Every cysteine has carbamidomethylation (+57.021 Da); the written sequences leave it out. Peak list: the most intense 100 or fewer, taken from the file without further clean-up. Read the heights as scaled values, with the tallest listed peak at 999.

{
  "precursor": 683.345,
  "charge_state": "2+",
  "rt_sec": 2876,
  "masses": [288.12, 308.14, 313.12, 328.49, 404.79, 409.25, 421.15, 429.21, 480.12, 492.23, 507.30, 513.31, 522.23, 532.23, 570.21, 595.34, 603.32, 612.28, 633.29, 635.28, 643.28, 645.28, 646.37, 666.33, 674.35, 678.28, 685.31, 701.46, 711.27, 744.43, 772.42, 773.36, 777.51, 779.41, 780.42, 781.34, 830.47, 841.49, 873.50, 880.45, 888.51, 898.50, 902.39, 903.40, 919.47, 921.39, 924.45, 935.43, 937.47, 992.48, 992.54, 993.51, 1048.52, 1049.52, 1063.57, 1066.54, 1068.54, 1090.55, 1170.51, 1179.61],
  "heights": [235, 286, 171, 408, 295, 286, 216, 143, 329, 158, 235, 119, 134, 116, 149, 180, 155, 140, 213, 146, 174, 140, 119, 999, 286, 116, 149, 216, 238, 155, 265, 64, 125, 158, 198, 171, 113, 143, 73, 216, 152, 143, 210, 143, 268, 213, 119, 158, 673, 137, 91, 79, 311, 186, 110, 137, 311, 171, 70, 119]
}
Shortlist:
1. GEIEGTICPYVK: 0.90
Modified residues: only the fixed ones
Chemical formula: C60H96N14O20S
Explained intensity: 34%
Protein match: Bactericidal permeability-increasing protein (bpifcl, A0A8D0CRW1)
Protein positions: 183-194
Precursor neutral mass: 1364.675 Da
Residues the ladder does not order: G1-E2, C8-P9, Y10-K12
What each peak is: 288.12 is int(EGT) | 409.25 is y3 | 421.15 is int(CPY) | 666.33 is y5 | 674.35 is precursor-H2O(2+) | 779.41 is y6 | 880.45 is y7 | 919.47 is y8-H2O | 937.47 is y8 | 1048.52 is y9-H2O | 1049.52 is y9-H2O isotope | 1066.54 is y9 | 1179.61 is y10

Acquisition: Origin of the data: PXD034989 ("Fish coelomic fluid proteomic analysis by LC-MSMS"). Enzymatic digestion was performed using trypsin. Spectra from timsTOF Pro.